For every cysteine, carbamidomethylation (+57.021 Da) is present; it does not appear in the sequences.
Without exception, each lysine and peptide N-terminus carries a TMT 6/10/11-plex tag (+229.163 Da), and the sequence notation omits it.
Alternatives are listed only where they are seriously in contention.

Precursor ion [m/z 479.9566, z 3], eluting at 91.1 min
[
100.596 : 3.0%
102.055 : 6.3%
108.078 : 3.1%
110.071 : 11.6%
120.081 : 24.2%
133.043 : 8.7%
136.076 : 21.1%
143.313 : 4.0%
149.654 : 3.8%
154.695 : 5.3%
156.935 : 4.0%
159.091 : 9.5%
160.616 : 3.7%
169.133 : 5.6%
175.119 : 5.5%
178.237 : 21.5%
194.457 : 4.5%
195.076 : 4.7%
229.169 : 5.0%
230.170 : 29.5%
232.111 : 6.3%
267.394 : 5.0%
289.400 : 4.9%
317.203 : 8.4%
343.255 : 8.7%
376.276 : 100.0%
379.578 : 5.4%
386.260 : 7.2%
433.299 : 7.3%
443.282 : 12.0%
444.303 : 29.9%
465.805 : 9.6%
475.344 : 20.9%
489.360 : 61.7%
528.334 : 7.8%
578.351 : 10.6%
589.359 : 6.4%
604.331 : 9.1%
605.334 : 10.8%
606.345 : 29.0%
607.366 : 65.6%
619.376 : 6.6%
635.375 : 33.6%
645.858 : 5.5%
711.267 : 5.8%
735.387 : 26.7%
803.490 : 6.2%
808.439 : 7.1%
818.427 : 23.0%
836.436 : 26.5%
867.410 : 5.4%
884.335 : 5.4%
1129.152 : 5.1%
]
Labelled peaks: 376.276 -> y1, 475.344 -> y2, 635.375 -> y3, 343.255 -> b1, 444.303 -> b2, 607.366 -> b3, 803.490 -> b5, 589.359 -> b3-H2O, 133.043 -> immonium C(cam), 136.076 -> immonium Y, 230.170 -> whole tag
Rank 1: LTYPVCVK (confident, 99%)
Theoretical neutral mass: 1436.8467 Da
Error: +0.9 ppm
Intensity explained: 43%
Bond coverage: 6 of 7
Source protein: Sushi domain-containing protein (CFH, A0ABI7ZF47)
Organism: Felis catus
Measured neutral mass: 1436.848 Da
Residues whose order the peaks leave open: P4-V5

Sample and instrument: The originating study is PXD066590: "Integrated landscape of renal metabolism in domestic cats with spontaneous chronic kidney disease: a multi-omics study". The sample was sourced from Felis catus. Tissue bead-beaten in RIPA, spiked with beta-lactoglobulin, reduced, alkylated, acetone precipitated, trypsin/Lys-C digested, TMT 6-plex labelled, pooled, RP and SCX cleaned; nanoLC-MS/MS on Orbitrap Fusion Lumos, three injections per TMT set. The digestion used trypsin. Instrument | Orbitrap Fusion Lumos.